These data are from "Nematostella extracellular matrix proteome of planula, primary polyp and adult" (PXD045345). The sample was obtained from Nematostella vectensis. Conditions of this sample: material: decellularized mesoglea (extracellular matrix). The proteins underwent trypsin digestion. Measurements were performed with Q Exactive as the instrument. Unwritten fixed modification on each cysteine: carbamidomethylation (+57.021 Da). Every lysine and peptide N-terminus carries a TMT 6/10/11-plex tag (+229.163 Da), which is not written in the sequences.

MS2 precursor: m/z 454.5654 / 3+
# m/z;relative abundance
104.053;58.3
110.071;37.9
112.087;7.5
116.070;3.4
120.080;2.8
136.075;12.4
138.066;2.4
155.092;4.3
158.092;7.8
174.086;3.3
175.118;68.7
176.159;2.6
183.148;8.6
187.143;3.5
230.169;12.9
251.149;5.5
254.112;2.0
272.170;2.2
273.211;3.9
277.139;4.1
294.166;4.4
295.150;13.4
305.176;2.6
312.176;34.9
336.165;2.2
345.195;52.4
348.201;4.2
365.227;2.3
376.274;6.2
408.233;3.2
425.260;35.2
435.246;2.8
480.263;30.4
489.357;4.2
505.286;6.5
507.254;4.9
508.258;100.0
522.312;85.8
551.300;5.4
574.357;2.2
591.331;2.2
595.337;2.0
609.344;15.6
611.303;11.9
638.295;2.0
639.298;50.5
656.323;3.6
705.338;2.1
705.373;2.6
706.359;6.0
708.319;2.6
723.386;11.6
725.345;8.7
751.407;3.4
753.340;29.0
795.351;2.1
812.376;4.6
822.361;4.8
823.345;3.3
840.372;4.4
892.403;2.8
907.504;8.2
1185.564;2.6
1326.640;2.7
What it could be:
1. DYMNSPLHR - almost certain
PTMs: only the fixed ones
Elemental formula: C56[13C]4H93N16[15N]O17S
Monoisotopic mass: 1360.6761 Da
Precursor error: -1.2 ppm
Intensity explained: 87%
Bonds covered: 8 of 8
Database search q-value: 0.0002
Observed mass: 1360.674 Da
Order not fixed by the main ion series: none
Fragment ions:
y1 +R: 175.118
y2 +H: 312.176
y3 +L: 425.260
y4 +P: 522.312
y5 +S: 609.344
y5^2+: 305.176
y6 +N: 723.386
b1 +D: 345.195
b2 +Y: 508.258
b3 +M: 639.298
b4 +N: 753.340
b5 +S: 840.372
y1-NH3: 158.092
y2-H2O: 294.166
y2-NH3: 295.150
y3-NH3: 408.233
y4-NH3: 505.286
y5-H2O: 591.331
y6-H2O: 705.373
y6-NH3: 706.359
b5-H2O: 822.361
b5-NH3: 823.345
a2: 480.263
a3: 611.303
a4: 725.345
a5: 812.376
internal LH: 251.149
internal PLH: 348.201
imm. M: 104.053
imm. H: 110.071
imm. R-NH3: 112.087
imm. Y: 136.075
tag ion: 230.169